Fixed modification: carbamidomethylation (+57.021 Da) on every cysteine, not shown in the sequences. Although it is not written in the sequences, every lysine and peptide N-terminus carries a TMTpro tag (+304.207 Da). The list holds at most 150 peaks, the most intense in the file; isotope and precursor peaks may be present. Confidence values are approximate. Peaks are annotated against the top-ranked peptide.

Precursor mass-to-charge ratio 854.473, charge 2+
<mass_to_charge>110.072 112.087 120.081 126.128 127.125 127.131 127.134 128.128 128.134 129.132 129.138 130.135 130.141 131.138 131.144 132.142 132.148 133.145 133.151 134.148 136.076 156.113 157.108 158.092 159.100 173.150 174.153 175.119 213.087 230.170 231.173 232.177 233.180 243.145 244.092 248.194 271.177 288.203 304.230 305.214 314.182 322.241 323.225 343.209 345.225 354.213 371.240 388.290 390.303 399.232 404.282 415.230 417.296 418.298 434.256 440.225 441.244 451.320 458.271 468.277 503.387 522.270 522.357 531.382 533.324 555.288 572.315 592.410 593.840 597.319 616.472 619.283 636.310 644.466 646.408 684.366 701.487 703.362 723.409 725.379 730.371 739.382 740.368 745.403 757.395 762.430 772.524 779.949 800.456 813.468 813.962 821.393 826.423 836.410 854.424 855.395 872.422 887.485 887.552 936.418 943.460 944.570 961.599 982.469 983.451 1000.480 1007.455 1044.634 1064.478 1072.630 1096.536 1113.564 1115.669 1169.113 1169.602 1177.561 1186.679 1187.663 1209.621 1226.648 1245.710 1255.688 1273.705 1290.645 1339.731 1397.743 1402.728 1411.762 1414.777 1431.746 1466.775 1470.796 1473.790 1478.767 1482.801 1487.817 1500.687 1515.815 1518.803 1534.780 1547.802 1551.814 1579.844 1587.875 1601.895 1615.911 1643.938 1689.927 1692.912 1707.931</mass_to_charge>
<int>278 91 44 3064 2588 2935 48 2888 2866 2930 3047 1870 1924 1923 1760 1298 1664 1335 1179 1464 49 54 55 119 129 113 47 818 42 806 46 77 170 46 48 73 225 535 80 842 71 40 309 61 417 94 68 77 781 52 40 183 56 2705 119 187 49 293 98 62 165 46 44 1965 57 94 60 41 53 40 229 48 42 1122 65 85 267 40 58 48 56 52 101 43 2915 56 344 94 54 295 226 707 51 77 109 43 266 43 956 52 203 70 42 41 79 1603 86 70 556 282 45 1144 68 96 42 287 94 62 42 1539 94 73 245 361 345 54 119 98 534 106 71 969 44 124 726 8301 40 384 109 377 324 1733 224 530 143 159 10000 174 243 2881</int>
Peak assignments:
- 175.12: y1 +R
- 288.20: y2 +I
- 522.27: y4 +SM(+15.99)
- 636.31: y5 +N
- 821.39: y7 +GQ
- 936.42: y8 +D
- 1007.46: y9 +A
- 1064.48: y10 +G
- 1177.56: y11 +I
- 1290.65: y12 +L
- 418.30: b1 +L
- 531.38: b2 +L
- 644.47: b3 +I
- 701.49: b4 +G
- 772.52: b5 +A
- 887.55: b6 +D
- 944.57: b7 +G
- 1072.63: b8 +Q
- 1186.68: b9 +N
- 1273.71: b10 +S
- 157.11: y1-H2O
- 158.09: y1-NH3
- 271.18: y2-NH3
- 371.24: y3-CH4SO
- 458.27: y4-CH4SO
- 572.32: y5-CH4SO
- 619.28: y5-NH3
- 757.40: y7-CH4SO
- 872.42: y8-CH4SO
- 943.46: y9-CH4SO
- 1000.48: y10-CH4SO
- 1113.56: y11-CH4SO
- 1226.65: y12-CH4SO
- 1255.69: b10-H2O
- 1402.73: b11-H2O
- 1515.82: b12-H2O
- 390.30: a1
- 503.39: a2
- 616.47: a3
- 1044.63: a8
- 1245.71: a10
- 1707.93: precursor
- 244.09: internal-GAD
- 112.09: Imm-R-NH3
- 305.21: tag ion
- 126.13: reporter
- 127.13: reporter
- 127.13: reporter
- 127.13: reporter
- 128.13: reporter
- 128.13: reporter
- 129.13: reporter
- 129.14: reporter
- 130.14: reporter
- 130.14: reporter
- 131.14: reporter
- 131.14: reporter
- 132.14: reporter
- 132.15: reporter
- 133.15: reporter
- 133.15: reporter
- 134.15: reporter
Putative peptide: LLIGADGQNSM(+15.99)IR [99%]
Mods: oxidation on M11
Explained intensity: 65%
Backbone bonds with an ion: 12 of 12
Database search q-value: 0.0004
Source protein: Ubiquinone biosynthesis monooxygenase COQ6, mitochondrial (COQ6, A0A9F2R3M0)
Position in protein: 214-226
Organism: Python bivittatus
Observed mass: 1706.931 Da
Residues the ladder does not order: none

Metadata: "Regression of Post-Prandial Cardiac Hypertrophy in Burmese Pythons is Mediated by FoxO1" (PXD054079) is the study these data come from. Taxon: Python bivittatus. Sample details: material: heart ventricle tissue; mixed: pooled feeding timepoints (TMT multiplex). Peptides were produced with trypsin as the protease. Acquisition instrument: Q Exactive HF-X. These are deconvoluted peaks, so an ion of higher charge, the precursor included, can appear at its 1+ m/z.